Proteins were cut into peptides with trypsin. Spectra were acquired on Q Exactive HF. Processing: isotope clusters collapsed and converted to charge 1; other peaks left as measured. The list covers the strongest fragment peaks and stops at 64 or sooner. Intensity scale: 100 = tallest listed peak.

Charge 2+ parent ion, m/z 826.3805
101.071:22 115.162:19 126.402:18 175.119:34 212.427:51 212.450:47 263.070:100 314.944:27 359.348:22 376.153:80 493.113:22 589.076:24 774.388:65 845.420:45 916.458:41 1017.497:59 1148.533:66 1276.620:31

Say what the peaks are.
101.071,Q immonium
175.119,y(1)
263.070,b(2)
376.153,b(3)
774.388,y(8)
845.420,y(9)
916.458,y(10)
1017.497,y(11)
1148.533,y(12)
1276.620,y(13)

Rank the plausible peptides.
M(ox)DLQMTAAGQSAGQAR, probability 99%

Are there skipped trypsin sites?
Zero.